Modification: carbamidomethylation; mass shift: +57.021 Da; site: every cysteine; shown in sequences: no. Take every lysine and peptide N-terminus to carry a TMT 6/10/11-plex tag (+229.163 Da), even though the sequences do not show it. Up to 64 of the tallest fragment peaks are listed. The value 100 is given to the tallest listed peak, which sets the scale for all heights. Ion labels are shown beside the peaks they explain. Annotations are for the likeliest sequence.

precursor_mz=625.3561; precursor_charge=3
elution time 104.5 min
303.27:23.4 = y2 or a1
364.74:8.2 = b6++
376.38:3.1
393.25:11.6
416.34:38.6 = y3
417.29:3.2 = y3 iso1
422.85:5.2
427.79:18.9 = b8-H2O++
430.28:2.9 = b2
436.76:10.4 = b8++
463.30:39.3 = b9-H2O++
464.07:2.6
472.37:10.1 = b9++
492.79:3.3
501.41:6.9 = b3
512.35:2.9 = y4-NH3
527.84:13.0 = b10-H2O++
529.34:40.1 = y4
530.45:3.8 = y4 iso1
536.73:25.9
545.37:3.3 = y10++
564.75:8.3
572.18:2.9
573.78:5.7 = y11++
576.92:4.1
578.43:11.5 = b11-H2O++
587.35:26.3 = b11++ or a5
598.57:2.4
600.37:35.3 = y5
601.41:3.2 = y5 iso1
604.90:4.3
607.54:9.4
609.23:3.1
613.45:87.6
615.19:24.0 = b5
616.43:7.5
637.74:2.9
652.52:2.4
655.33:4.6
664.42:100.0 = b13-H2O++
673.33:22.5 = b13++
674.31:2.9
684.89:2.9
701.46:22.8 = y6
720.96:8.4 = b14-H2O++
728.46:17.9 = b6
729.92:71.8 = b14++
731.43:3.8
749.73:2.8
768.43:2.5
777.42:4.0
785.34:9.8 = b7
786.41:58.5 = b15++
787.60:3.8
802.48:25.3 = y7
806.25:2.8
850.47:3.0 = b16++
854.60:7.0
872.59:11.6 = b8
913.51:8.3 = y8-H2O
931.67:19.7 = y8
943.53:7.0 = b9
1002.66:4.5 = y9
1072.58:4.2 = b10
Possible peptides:
#1 TVAGGLGSAETTALLQR (confidence 99%)
Chemical formula: C77[13C]4H141N22[15N]O27; Calculated mass: 1873.0472 Da; Intensity explained: 76%; Protein: Linear gramicidin synthase subunit C (PAPYR_2616, A0ABQ8UQN4); Organism: Paratrimastix pyriformis; Measured neutral mass: 1873.046 Da; Order taken from the database: T1-V2

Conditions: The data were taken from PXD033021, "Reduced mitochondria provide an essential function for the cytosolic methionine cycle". The sample was taken from Paratrimastix pyriformis. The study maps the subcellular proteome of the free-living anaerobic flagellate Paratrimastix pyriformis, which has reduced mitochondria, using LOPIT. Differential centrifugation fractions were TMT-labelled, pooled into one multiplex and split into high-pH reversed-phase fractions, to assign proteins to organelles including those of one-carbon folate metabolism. Peptides were generated by digestion with trypsin. Acquired on Orbitrap Fusion with CID. Fragment tolerance: 0.5 m/z.